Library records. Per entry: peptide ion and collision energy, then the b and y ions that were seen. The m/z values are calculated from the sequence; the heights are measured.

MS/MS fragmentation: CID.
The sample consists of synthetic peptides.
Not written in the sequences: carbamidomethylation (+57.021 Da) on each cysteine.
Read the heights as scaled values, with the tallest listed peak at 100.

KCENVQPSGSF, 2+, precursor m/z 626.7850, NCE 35
253.118;2% "y2"
289.133;1% "b2"
310.140;1% "y3"
316.147;1% "b5^2"
380.176;1% "b6^2"
397.172;1% "y4"
418.175;1% "b3"
428.703;1% "b7^2"
472.219;1% "b8^2"
494.225;93% "y5"
500.729;1% "b9^2"
532.218;1% "b4"
544.245;14% "b10^2"
622.283;1% "y6"
631.287;5% "b5"
721.352;1% "y7"
759.345;100% "b6"
835.394;2% "y8"
856.398;1% "b7"
943.430;5% "b8"
964.437;1% "y9"
1000.452;5% "b9"
1087.484;3% "b10"
1124.468;1% "y10"

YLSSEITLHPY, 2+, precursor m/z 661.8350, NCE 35
277.155;28% "b2"
279.134;40% "y2"
315.666;1% "y5^2"
364.187;9% "b3"
372.208;1% "y6^2"
416.193;33% "y3"
451.219;2% "b4"
480.245;3% "y8^2"
522.772;2% "b9^2"
523.761;2% "y9^2"
529.277;15% "y4"
571.298;16% "b10^2"
580.261;21% "b5"
580.303;21% "y10^2"
630.325;85% "y5"
693.345;30% "b6"
743.409;35% "y6"
794.393;7% "b7"
872.451;11% "y7"
907.477;17% "b8"
959.483;15% "y8"
1044.536;54% "b9"
1046.515;100% "y9"
1141.589;1% "b10"
1159.599;2% "y10"

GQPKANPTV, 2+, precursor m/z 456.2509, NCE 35
186.087;39% "b2"
219.134;1% "y2"
241.640;1% "b5^2"
283.140;1% "b3"
315.184;2% "y6^2"
316.187;8% "y3"
347.188;2% "b7^2"
363.711;17% "y7^2"
397.711;69% "b8^2"
411.235;2% "b4"
430.230;2% "y4"
482.272;2% "b5"
501.267;1% "y5"
596.315;9% "b6"
629.362;1% "y6"
726.414;100% "y7"
794.416;2% "b8"
854.473;1% "y8"

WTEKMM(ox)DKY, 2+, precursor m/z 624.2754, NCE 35
182.081;4% "y1"
273.140;1% "b4^2"
288.134;19% "b2"
310.176;41% "y2"
352.143;1% "y5^2"
412.177;1% "b6^2"
416.191;3% "y6^2"
417.177;7% "b3"
425.203;10% "y3"
469.691;3% "b7^2"
480.712;7% "y7^2"
531.236;20% "y8^2"
533.738;100% "b8^2"
545.272;8% "b4"
572.238;9% "y4"
676.312;8% "b5"
703.279;27% "y5"
823.348;16% "b6"
831.374;32% "y6"
938.375;75% "b7"
960.417;46% "y7"
1061.464;18% "y8"
1066.470;8% "b8"

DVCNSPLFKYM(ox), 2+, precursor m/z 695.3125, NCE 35
215.103;2% "b2"
329.117;33% "y2"
359.186;1% "y5^2"
375.133;13% "b3"
451.228;1% "y7^2"
457.212;76% "y3"
489.176;7% "b4"
508.250;2% "y8^2"
531.258;5% "b9^2"
576.208;52% "b5"
588.265;52% "y9^2"
604.280;34% "y4"
612.790;8% "b10^2"
637.799;66% "y10^2"
673.261;10% "b6"
717.364;6% "y5"
786.345;14% "b7"
814.417;100% "y6"
901.449;29% "y7"
933.413;70% "b8"
1015.492;19% "y8"
1061.508;25% "b9"
1175.522;5% "y9"
1224.572;25% "b10"
1274.591;1% "y10"

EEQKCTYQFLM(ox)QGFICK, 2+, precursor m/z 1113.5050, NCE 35
420.228;18% "y3"
515.246;5% "b4"
534.227;6% "b8^2"
567.296;11% "y4"
607.761;6% "b9^2"
624.317;38% "y5"
644.315;2% "y10^2"
664.303;11% "b10^2"
675.277;34% "b5"
752.376;23% "y6"
776.324;11% "b6"
776.370;11% "y12^2"
830.361;23% "b13^2"
856.386;3% "y13^2"
899.411;55% "y7"
920.433;5% "y14^2"
939.388;21% "b7"
960.437;5% "b15^2"
984.462;72% "y15^2"
1012.495;64% "y8"
1040.452;27% "b16^2"
1048.984;19% "y16^2"
1159.564;100% "y9"
1214.515;28% "b9"
1287.622;77% "y10"
1327.599;21% "b10"
1450.686;39% "y11"
1474.634;4% "b11"
1551.733;39% "y12"
1602.693;21% "b12"
1659.714;5% "b13"
1711.764;59% "y13"
1806.783;17% "b14"
1919.867;16% "b15"

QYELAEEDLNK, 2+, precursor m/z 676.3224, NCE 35
261.156;14% "y2"
292.129;11% "b2"
374.180;10% "y6^2"
374.240;10% "y3"
409.698;1% "y7^2"
421.172;12% "b3"
466.240;2% "y8^2"
489.267;42% "y4"
530.761;2% "y9^2"
534.256;9% "b4"
605.293;9% "b5"
612.293;1% "y10^2"
618.309;52% "y5"
734.336;7% "b6"
747.352;90% "y6"
818.389;100% "y7"
863.378;7% "b7"
931.473;40% "y8"
978.405;5% "b8"
1060.516;27% "y9"
1091.489;6% "b9"
1205.532;5% "b10"
1223.579;2% "y10"

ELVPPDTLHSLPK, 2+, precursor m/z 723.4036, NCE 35
243.134;2% "b2"
244.166;1% "y2"
342.202;2% "b3"
357.250;1% "y3"
398.240;1% "y7^2"
439.255;1% "b4"
444.282;1% "y4"
455.753;1% "y8^2"
504.280;1% "y9^2"
536.308;1% "b5"
545.282;1% "b10^2"
552.806;100% "y10^2"
581.341;1% "y5"
602.340;7% "y11^2"
650.351;1% "b12^2"
651.335;1% "b6"
658.882;1% "y12^2"
694.425;1% "y6"
752.383;1% "b7"
795.472;1% "y7"
865.467;1% "b8"
910.499;1% "y8"
1002.525;1% "b9"
1007.552;3% "y9"
1089.557;1% "b10"
1104.605;20% "y10"
1202.642;1% "b11"
1203.673;1% "y11"
1299.694;1% "b12"

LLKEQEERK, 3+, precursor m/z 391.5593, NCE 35
147.113;1% "y1"
152.111;2% "y2^2"
178.139;1% "b3^2"
216.632;3% "y3^2"
227.175;8% "b2"
281.153;1% "y4^2"
303.214;6% "y2"
306.689;10% "b5^2"
345.182;4% "y5^2"
355.270;3% "b3"
371.211;4% "b6^2"
409.704;14% "y6^2"
432.257;5% "y3"
435.732;3% "b7^2"
473.751;100% "y7^2"
484.313;4% "b4"
513.783;4% "b8^2"
530.293;73% "y8^2"
561.299;3% "y4"
612.372;3% "b5"
689.358;2% "y5"
741.414;1% "b6"
818.400;4% "y6"
870.457;1% "b7"

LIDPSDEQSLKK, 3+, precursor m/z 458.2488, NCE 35
147.113;1% "y1"
194.650;1% "y3^2"
227.175;7% "b2"
275.208;1% "y2"
302.195;1% "y5^2"
342.202;2% "b3"
366.716;1% "y6^2"
388.292;1% "y3"
424.230;1% "y7^2"
439.255;1% "b4"
467.746;1% "y8^2"
475.324;1% "y4"
516.272;16% "y9^2"
526.287;1% "b5"
573.786;100% "y10^2"
603.382;1% "y5"
613.817;1% "b11^2"
630.328;10% "y11^2"
641.314;1% "b6"
732.425;1% "y6"
770.357;1% "b7"
847.452;1% "y7"
898.415;1% "b8"
934.484;1% "y8"
985.447;1% "b9"
1031.537;1% "y9"
1098.531;1% "b10"

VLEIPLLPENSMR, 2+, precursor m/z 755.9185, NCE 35
213.160;1% "b2"
342.202;16% "b3"
367.169;1% "y6^2"
393.191;1% "y3"
423.711;1% "y7^2"
455.286;19% "b4"
480.253;1% "y8^2"
507.234;1% "y4"
528.779;10% "y9^2"
552.339;2% "b5"
585.321;7% "y10^2"
636.277;2% "y5"
649.842;2% "y11^2"
665.423;10% "b6"
706.384;1% "y12^2"
733.330;40% "y6"
778.507;18% "b7"
846.414;6% "y7"
875.560;1% "b8"
959.498;3% "y8"
1004.603;2% "b9"
1056.551;100% "y9"
1118.646;1% "b10"
1169.635;4% "y10"
1205.678;1% "b11"
1298.677;2% "y11"
1336.718;1% "b12"

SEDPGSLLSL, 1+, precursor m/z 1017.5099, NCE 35
332.109;1% "b3"
332.218;1% "y3"
429.162;1% "b4"
445.302;1% "y4"
486.183;1% "b5"
532.334;1% "y5"
573.215;4% "b6"
589.356;1% "y6"
686.299;83% "b7"
686.408;83% "y7"
799.383;100% "b8"
801.435;15% "y8"
886.415;52% "b9"